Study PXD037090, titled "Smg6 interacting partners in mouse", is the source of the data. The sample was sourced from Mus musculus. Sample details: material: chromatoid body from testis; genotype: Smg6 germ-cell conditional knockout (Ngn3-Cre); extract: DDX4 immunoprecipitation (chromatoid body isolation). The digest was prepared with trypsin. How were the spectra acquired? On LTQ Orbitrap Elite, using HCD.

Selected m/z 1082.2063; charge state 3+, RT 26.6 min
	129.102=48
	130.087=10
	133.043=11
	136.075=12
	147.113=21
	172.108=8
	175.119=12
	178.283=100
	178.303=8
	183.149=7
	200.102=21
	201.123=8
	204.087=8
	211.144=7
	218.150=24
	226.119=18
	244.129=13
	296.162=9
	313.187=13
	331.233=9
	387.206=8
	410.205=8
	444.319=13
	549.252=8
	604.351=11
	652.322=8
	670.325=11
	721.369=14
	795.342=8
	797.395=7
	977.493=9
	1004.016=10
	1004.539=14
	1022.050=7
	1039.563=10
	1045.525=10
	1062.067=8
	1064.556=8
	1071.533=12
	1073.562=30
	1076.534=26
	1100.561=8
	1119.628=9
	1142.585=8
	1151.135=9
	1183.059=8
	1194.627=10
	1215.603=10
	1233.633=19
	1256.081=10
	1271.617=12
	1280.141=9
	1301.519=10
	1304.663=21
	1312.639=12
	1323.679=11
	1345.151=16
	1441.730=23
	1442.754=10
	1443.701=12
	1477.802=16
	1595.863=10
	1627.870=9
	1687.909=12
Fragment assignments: 147.113: y1; 218.150: y2; 331.233: y3; 444.319: y4; 604.351: y5; 1233.633: y10; 1304.663: y11; 1441.730: y12; 721.369: y12++; 1215.603: y21++; 1345.151: y23++; 200.102: b2; 313.187: b3; 129.102: y1-H2O; 130.087: y1-NH3; 201.123: y2-NH3; 296.162: b3-NH3; 410.205: b4-H2O; 670.325: b6-NH3; 797.395: b7-H2O; 1256.081: b22-NH3++; 172.108: a2; 1076.534: p-NH3+++; 387.206: internal LC[+57.0215]L; 133.043: imm C(cam)
Peptide: QAIDKMQMNTNQLTSVHADLC[+57.0215]QLC[+57.0215]LLAK
Reliability: 90%
Other possibilities: none close
PTMs: carbamidomethylation on C21 and carbamidomethylation on C24 | Elemental formula: C135H230N40O44S4 | Precursor error: +3.0 ppm | Intensity explained: 43% | Cleavages seen: 12 of 27 | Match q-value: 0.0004 | Precursor neutral mass: 3243.597 Da | Order taken from the database: Q1-A2, D4-K5, M6-Q7, M8-V16, D19-L23